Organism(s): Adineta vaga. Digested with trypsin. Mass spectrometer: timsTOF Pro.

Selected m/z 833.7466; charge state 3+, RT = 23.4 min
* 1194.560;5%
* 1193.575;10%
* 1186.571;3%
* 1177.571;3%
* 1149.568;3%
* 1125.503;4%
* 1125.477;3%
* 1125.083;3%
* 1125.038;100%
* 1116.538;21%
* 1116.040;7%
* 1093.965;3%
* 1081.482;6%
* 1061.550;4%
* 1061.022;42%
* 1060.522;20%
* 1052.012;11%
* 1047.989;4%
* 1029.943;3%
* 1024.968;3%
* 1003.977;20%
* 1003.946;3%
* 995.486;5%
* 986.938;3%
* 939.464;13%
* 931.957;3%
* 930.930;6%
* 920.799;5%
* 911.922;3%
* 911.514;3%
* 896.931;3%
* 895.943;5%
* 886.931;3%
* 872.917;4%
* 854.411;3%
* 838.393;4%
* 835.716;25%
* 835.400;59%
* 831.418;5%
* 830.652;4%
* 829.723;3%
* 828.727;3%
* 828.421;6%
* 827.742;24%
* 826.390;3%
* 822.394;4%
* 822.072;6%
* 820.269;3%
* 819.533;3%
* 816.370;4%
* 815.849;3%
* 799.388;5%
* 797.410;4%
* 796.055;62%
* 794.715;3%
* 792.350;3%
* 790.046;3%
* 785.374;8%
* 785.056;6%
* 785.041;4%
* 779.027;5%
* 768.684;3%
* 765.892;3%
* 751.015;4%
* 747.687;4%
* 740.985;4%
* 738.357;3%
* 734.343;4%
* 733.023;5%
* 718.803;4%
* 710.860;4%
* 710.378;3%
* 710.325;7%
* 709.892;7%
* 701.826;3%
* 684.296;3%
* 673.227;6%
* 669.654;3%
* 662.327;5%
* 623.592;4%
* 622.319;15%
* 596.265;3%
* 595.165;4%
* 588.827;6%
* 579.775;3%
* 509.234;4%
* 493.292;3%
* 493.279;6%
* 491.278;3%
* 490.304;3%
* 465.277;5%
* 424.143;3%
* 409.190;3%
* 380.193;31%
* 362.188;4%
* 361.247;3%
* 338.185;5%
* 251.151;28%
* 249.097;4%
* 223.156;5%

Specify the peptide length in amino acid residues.
Residues: 20.

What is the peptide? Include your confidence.
1. IHELESENELEQHRHQETLK (0.99)

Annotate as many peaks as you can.
y18^2+ 1125.038, y19^3+ 796.055, y17^2+ iso1 1061.022, b3 380.193, b2 251.151, prec-H2O^3+ 827.742, y18-NH3^2+ 1116.538, y17^2+ 1060.522, y16^2+ 1003.977, b5 622.319, y15^2+ 939.464, y17-NH3^2+ 1052.012, y19^2+ 1193.575, y18-H2O^2+ 1116.040, y11^2+ 709.892, y9^2+ 588.827, b4 493.279, y15-NH3^2+ 930.930, b9 1081.482, a2 223.156, y13^2+ 831.418, y14^2+ 895.943, b10 1194.560, y16-NH3^2+ 995.486, int. HELE 509.234, b3-H2O 362.188, b7 838.393, b14^2+ 872.917, y7 911.514, y3 361.247, y12-NH3^2+ 765.892, y14-H2O^2+ 886.931